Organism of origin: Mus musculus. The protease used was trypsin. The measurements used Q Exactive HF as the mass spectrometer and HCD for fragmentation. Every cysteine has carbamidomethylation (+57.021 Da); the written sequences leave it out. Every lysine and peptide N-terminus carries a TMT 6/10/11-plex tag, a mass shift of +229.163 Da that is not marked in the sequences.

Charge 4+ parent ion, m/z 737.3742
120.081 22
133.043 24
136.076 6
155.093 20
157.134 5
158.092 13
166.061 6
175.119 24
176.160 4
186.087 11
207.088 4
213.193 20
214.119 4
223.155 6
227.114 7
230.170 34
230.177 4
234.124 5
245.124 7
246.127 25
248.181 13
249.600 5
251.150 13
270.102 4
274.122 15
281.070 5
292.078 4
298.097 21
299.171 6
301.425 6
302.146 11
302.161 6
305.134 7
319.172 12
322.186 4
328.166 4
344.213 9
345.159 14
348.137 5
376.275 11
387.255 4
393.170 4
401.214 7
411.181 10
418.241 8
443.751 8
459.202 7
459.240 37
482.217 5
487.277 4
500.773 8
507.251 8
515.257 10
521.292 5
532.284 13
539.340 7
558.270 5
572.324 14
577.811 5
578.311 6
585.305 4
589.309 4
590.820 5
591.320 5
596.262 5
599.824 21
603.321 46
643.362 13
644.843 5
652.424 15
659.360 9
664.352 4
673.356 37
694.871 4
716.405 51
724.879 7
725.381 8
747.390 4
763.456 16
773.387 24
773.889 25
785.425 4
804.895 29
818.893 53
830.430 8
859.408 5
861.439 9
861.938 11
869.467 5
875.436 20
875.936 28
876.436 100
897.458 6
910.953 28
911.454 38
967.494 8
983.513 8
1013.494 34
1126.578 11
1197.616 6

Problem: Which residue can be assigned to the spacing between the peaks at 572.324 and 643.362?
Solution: The spacing of 71.038 matches alanine (A), whose residue mass is 71.037.

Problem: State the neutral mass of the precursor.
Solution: Computed: 2945.468 Da. Method: (m/z − 1.00728) × 4.

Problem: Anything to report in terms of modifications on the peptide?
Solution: No, there is none to report.

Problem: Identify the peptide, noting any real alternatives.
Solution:
  NDLASRNPTFMCLALHCIANVGSR, 99%

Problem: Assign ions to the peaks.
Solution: Imm-F at 120.081, Imm-C(cam) at 133.043, y1-17 at 158.092, y1 at 175.119, internal AN at 186.087, internal NV at 214.119, internal LH-28 at 223.155, tag ion at 230.170, y2-17 at 245.124, internal CL-28 at 246.127, internal LH at 251.150, internal HC-28 at 270.102, internal CL at 274.122, internal MC at 292.078, internal HC at 298.097, internal IAN at 299.171, y3-17 at 302.146, y6^2 at 302.161, y3 at 319.172, internal ALH at 322.186, b1 at 344.213, internal CLA at 345.159, y4-17 at 401.214, internal LHC at 411.181, y4 at 418.241, b6^2 at 443.751, internal CIAN at 459.202, b2 at 459.240, internal ALHC at 482.217, b7^2 at 500.773, y9^2 at 507.251, y5-17 at 515.257, y5 at 532.284, b3 at 572.324, y6-18 at 585.305, b9-18^2 at 590.820, b9-18^2 iso1 at 591.320, b9^2 at 599.824, y6 at 603.321, b4 at 643.362, b10-18^2 at 664.352, b10^2 at 673.356, y7 at 716.405, b12^2 at 818.893, y8-17 at 859.408, b6-17 at 869.467, b13^2 at 875.436, b13^2 iso1 at 875.936, y8 at 876.436, b14^2 at 910.953, b14^2 iso1 at 911.454, b15^2 at 967.494, b7-17 at 983.513, y9 at 1013.494, y10 at 1126.578, y11 at 1197.616

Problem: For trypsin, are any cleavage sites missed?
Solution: 1, namely after R6.

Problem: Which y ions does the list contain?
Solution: y1, y3, y4, y5, y6, y7, y8, y9, y10 and y11.

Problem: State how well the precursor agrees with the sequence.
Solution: +1.8 ppm, based on a calculated m/z of 737.3729.

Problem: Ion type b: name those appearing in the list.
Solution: b1, b2, b3, b4, b6, b7, b9, b10, b12, b13, b14 and b15.